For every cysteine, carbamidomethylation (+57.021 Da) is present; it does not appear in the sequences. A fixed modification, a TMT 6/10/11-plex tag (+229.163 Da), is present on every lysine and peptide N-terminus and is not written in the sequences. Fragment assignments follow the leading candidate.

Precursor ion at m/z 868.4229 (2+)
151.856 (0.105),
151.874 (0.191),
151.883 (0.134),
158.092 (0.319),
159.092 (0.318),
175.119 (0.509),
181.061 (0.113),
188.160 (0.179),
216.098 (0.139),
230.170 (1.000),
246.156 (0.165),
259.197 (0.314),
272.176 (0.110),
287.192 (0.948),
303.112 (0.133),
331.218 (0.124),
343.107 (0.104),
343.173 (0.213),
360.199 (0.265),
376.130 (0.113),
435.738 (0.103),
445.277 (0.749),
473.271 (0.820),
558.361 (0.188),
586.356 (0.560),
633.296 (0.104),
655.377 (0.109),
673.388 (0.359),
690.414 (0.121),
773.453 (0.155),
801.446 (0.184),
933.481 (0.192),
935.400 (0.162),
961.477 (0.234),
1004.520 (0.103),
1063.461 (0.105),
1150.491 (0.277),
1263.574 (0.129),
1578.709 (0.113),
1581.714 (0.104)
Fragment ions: 158.09 (y1-NH3), 159.09 (W immonium), 175.12 (y1), 216.10 (int SQ), 230.17 (cleaved tag), 246.16 (y2), 259.20 (a1), 287.19 (b1), 303.11 (int CAA), 343.17 (y3-NH3), 360.20 (y3), 376.13 (int SQC), 445.28 (a2), 473.27 (b2), 558.36 (a3), 586.36 (b3), 633.30 (y6), 655.38 (b4-H2O), 673.39 (b4), 773.45 (a5), 801.45 (b5), 933.48 (a6), 935.40 (y9), 961.48 (b6), 1063.46 (y10), 1150.49 (y11), 1263.57 (y12)
Proposed peptide: GWLSQCAASGENAR
How sure: confident
Modifications: only the fixed ones
Chemical formula: C69[13C]4H115N22[15N]O24S
Theoretical neutral mass: 1734.8311 Da
Precursor mass error: +0.1 ppm
Matched intensity: 85%
Bond coverage: 10 of 13
Protein's organism: Rattus norvegicus
Order not shown by the fragments: S9-E11

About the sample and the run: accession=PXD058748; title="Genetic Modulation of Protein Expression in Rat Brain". Species: Rattus norvegicus. Conditions of this sample: material: whole brain. Protein digestion was performed with trypsin. Run on Orbitrap Fusion, fragmented with HCD.